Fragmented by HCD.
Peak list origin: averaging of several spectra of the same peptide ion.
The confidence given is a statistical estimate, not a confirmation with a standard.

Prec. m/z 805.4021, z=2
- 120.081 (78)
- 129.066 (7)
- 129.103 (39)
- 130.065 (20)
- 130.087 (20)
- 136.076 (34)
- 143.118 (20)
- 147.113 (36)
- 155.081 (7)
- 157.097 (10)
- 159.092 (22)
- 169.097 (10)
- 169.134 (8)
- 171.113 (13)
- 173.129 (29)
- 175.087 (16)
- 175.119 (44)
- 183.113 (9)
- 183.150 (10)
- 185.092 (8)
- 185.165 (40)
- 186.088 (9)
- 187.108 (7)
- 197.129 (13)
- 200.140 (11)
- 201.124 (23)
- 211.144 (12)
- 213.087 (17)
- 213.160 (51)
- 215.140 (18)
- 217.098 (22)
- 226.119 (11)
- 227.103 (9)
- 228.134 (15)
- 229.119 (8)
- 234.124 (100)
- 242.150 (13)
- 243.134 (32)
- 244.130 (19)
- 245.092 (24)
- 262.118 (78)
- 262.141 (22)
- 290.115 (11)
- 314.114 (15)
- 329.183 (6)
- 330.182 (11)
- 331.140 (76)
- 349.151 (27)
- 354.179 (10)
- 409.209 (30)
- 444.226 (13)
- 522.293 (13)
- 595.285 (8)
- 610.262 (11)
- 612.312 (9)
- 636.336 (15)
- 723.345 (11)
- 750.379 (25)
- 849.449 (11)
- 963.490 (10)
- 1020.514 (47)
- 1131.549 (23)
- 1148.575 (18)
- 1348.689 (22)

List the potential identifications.
1. NFSLQGNVNNLFDK, probability 99%

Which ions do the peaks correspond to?
234.124: a2, 262.118: b2, 120.081: immonium F, 331.140: b3-H2O, 1020.514: y9, 129.103: y1-H2O, 147.113: y1, 409.209: y3, 173.129: int. SL-CO, 349.151: b3, 750.379: y6, 245.092: b2-NH3, 201.124: int. SL, 1131.549: y10-NH3, 262.141: y2, 130.087: y1-NH3, 244.130: y2-H2O, 1148.575: y10, 228.134: int. NL, 636.336: y5, 522.293: y4, 444.226: b4-H2O, 242.150: int. LQ, 849.449: y7, 200.140: int. NL-CO, 963.490: y8, 183.113: int. SL-H2O, 186.088: int. QG, 329.183: int. SLQ

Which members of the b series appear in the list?
b2 and b3.

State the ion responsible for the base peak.
At m/z 234.124: a2, corresponding to the first 2 residues (NF), charge 1+, minus CO.

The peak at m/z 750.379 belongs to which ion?
That's y6 at m/z 750.379, in other words the last 6 residues (NNLFDK), charge 1+.